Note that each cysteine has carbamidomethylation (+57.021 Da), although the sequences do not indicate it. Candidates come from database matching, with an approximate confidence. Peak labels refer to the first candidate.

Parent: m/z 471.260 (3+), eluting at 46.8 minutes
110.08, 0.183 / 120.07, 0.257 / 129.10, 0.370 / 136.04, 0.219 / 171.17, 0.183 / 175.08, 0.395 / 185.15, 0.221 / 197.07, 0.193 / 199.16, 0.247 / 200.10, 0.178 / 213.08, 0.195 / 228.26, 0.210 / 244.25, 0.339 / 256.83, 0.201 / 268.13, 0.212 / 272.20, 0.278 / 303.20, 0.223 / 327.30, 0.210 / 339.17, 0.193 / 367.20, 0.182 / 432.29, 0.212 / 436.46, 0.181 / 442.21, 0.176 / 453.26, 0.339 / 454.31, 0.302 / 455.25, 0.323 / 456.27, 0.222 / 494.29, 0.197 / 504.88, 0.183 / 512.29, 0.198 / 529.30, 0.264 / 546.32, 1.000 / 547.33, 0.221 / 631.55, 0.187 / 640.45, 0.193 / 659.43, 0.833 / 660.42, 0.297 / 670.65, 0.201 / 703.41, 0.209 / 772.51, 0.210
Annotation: y1+ +R at 175.08, y2+ +Q at 303.20, y3+ +E at 432.29, y4+ +N at 546.32, y5+ +L at 659.43, y6+ +I at 772.51, b5+ at 455.25, b6+ +G at 512.29, b6++ at 256.83, b7+ +Q at 640.45, y4-NH3+ at 529.30, b4-NH3+ at 367.20, b6-H2O+ at 494.29, y4+ 13C at 547.33, y5+ 13C at 660.42
What it could be:
1) QAALAGQILNEQR - 99%
Chemical formula: C59H102N20O20 | Calculated monoisotopic mass: 1410.7579 Da | Intensity explained: 47% | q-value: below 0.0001 | Protein: Toxofilin (TGME49_214080, S8G4J8) | Position in protein: 184-196 | Observed mass: 1410.758 Da

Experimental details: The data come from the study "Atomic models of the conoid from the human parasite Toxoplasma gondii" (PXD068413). Organism of origin: Toxoplasma gondii. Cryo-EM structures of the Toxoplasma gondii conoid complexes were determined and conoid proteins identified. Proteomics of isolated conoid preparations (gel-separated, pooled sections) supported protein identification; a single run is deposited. Proteins were subjected to digestion with trypsin. These spectra were measured on Orbitrap Eclipse. Expect fragment mass errors of up to 0.5 m/z.